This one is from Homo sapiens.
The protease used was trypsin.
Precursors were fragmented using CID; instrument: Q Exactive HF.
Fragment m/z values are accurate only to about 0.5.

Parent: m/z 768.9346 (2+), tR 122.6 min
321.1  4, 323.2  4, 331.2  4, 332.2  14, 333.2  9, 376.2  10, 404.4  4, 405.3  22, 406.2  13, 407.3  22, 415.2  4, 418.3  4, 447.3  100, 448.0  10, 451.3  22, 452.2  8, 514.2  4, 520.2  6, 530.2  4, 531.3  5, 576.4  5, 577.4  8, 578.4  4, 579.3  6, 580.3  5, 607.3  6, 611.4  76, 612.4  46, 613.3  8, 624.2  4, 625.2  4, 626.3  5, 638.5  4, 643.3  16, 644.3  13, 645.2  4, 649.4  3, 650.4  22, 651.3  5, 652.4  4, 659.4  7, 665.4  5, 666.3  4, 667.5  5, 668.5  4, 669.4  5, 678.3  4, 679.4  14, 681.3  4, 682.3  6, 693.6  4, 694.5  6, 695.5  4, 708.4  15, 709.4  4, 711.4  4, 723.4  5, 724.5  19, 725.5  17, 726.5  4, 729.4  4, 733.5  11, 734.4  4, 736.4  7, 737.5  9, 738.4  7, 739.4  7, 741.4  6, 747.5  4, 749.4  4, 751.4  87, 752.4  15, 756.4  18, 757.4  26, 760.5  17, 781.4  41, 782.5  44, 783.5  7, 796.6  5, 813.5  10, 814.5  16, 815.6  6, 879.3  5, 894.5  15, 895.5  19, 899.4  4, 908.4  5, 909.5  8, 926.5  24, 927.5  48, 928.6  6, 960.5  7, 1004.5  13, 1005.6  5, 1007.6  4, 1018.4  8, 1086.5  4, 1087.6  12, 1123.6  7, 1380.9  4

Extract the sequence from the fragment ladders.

The precursor sits at m/z 768.9346 with charge 2+, so the neutral mass is 1535.855 Da.

y ions: C-terminus first, starting mass water plus a proton (19.018):
y1 451.3: +432.3 = K(+304.21)
y2 611.4: +160.1 = C(+57.02)
y3 724.5: +113.1 = L/I
y4 781.4: +56.9 = G
y5 894.5: +113.1 = L/I
y6 1007.6: +113.1 = L/I
Taking the last y ion from MH+ leaves 529.3 = a gap consistent with K(+304.21) + P

b ladder, starting at 1.007 for a proton, read from the N-terminus:
b 415.2: +414.2 = a gap, not read here
b 530.2: +115.0 = D
b 643.3: +113.1 = L/I
b 756.4: +113.1 = L/I
b 813.5: +57.1 = G
b 926.5: +113.0 = L/I
b 1086.5: +160.0 = C(+57.02)
The gap from the last b ion to the whole peptide (MH+, less water) is 432.4, which corresponds to K(+304.21)

From these steps alone: [414.2 Da]DLLGLC[+57.0215]K[+304.2071]. L is written for L/I.

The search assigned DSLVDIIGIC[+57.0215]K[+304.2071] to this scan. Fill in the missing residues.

414.2: DSLV, 414.211 by calculation
Its calculated mass is 1535.855 Da, and the precursor gives 1535.855.

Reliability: 99%
Matched peaks:
ion	m/z
y1 +K[+304.2071]	451.3
y2 +C[+57.0215]	611.4
y3 +I	724.5
y4 +G	781.4
y5 +I	894.5
y5(2+)	448.0
y6 +I	1007.6
y10(2+)	711.4
b4	415.2
b5 +D	530.2
b6 +I	643.3
b7 +I	756.4
b8 +G	813.5
b9 +I	926.5
b10 +C[+57.0215]	1086.5
b6-H2O	625.2
b9-H2O	908.4
y1 M+1	452.2